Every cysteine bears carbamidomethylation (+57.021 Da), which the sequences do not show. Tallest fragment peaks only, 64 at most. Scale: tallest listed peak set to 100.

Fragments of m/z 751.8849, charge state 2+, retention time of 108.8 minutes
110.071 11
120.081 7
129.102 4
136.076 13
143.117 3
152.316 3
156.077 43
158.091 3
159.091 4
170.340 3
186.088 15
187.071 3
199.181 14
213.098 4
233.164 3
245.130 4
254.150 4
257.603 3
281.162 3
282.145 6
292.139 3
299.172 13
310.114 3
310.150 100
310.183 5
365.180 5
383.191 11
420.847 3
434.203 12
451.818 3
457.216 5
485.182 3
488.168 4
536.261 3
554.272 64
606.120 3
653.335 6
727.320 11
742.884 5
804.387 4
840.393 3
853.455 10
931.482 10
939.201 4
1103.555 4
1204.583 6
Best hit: QGITSYSLVPFPGH
Estimated probability: 99%
Could also be: n/a
Formula: C70H103N17O20 | Bonds covered: 10 of 13 | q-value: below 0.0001 | Stretches of unproven order: Q1-G2, S5-Y6, S7-L8
Fragment assignments:
| m/z | ion |
|---|---|
| 156.077 | y1 |
| 213.098 | y2 |
| 310.150 | y3 |
| 457.216 | y4 |
| 554.272 | y5 |
| 653.335 | y6 |
| 853.455 | y8 |
| 1103.555 | y10 |
| 1204.583 | y11 |
| 186.088 | b2 |
| 299.172 | b3 |
| 292.139 | y3-18 |
| 281.162 | b3-18 |
| 282.145 | b3-17 |
| 383.191 | b4-17 |
| 931.482 | b9-18 |
| 158.091 | a2 |
| 742.884 | precursor-18^2+ |
| 245.130 | internal PF |
| 110.071 | immonium H |
| 120.081 | immonium F |
| 136.076 | immonium Y |

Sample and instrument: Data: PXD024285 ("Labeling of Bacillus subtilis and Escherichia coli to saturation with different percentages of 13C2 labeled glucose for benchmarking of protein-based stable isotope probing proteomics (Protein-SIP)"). Species in the dataset: Escherichia coli and Bacillus subtilis subsp. subtilis 6051-HGW. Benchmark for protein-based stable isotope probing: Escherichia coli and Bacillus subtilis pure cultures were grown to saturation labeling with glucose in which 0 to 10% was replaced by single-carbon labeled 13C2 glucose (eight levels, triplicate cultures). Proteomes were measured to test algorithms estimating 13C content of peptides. Sample conditions: strain: K12; material: cells; medium: M9 minimal medium with glucose; treatment: glucose-2-13C labeling; dose: 0% 13C2 glucose (natural abundance). Proteins were digested with trypsin. Setup: Q Exactive Plus, HCD.